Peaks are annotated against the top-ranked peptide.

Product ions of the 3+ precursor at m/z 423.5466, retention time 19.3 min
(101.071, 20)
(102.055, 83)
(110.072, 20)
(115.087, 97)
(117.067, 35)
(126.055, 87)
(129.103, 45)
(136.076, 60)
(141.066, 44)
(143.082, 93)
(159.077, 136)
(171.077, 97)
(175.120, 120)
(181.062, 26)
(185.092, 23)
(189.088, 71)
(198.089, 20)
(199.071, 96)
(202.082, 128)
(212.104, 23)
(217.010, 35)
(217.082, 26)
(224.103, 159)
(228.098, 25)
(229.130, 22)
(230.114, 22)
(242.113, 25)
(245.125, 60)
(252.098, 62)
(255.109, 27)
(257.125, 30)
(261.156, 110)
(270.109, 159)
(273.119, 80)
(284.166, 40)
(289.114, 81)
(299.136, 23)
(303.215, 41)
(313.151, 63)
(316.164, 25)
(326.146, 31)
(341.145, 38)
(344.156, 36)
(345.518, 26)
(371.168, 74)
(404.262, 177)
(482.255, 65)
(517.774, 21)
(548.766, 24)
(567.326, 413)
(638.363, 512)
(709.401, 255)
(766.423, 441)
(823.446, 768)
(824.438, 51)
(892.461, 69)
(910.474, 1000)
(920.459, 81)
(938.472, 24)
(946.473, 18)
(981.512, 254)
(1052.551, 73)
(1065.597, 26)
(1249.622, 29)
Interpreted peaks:
- y1, 175.12
- y2, 303.22
- y3, 404.26
- y4, 567.33
- y4 2+, 284.17
- y5, 638.36
- y6, 709.40
- y7, 766.42
- y8, 823.45
- y9, 910.47
- y10, 981.51
- y11, 1052.55
- b2, 217.08
- y9-H2O, 892.46
- y10-H2O 2+, 482.26
- y11-H2O 2+, 517.77
- b2-H2O, 199.07
- b3-H2O, 270.11
- b4-H2O, 341.15
- a1, 102.06
- a2, 189.09
- internal AA-CO, 115.09
- internal SA-H2O, 141.07
- internal AA, 143.08
- internal SA, 159.08
- internal SGG, 202.08
- internal SAA-H2O, 212.10
- internal SAA, 230.11
- internal GGAA, 257.13
- internal ASGG, 273.12
- imm. Y, 136.08
Peptide call: ESAASGGAAYTKR
Confidence: confident
Alternatives: none
Theoretical neutral mass: 1267.6157 Da; Precursor error: +1.8 ppm; Matched intensity: 78%; Bonds covered: 11 of 12; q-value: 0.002; Species: Homo sapiens

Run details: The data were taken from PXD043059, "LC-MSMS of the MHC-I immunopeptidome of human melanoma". The sample material stems from Homo sapiens. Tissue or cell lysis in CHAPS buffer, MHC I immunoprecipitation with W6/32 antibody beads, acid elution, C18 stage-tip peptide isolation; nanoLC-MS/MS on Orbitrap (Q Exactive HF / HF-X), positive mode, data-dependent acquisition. Proteolytic digestion was not part of the sample preparation.